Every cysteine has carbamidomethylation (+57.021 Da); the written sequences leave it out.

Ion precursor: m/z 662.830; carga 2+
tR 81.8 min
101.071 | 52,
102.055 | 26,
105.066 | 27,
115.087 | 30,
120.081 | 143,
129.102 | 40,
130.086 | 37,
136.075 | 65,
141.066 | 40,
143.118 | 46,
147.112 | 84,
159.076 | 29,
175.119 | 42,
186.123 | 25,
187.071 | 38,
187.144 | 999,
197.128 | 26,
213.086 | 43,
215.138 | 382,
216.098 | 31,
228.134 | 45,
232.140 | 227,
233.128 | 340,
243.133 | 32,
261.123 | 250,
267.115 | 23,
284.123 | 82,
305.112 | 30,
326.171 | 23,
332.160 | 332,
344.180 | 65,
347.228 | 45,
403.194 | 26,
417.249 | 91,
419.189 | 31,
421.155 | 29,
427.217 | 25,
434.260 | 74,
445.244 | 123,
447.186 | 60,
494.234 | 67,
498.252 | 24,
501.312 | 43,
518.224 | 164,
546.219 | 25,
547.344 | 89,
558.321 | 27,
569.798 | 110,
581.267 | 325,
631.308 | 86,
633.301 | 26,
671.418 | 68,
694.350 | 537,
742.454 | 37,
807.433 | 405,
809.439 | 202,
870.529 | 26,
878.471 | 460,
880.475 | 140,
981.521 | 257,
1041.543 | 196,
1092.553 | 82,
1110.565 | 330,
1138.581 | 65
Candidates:
* ADPYAIISFDGR (99%)
Modified residues: none
Formula: C60H89N15O19
Matched intensity: 45%
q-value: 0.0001
Protein: C2 domain-containing protein (AXG93_879s1070, A0A176WS12)
Residues: 37-48
Peak annotations:
175.119: y1 +R
232.140: y2 +G
494.234: y4 +FD
581.267: y5 +S
694.350: y6 +I
807.433: y7 +I
878.471: y8 +A
1041.543: y9 +Y
1138.581: y10 +P
569.798: y10 2+
187.071: b2 +AD
284.123: b3 +P
447.186: b4 +Y
518.224: b5 +A
631.308: b6 +I
159.076: a2
419.189: a4
332.160: PYA internal
445.244: PYAI internal
120.081: imm(F)
136.075: imm(Y)

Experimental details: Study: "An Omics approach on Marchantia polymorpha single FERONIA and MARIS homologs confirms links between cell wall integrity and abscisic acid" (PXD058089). The sample originates from Marchantia polymorpha. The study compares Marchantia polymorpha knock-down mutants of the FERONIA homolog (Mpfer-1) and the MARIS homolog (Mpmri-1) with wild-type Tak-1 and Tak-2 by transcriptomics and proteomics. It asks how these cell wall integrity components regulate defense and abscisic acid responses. Recorded for this sample: run type: fraction series; material: thallus with rhizoids; pooled conditions: Tak-1, Tak-2, Mpfer-1, Mpmri-1; extract: strong cation exchange fractionation; fraction: SCX fraction 7. Protein cleavage by trypsin. These are HCD spectra acquired on Q Exactive Plus.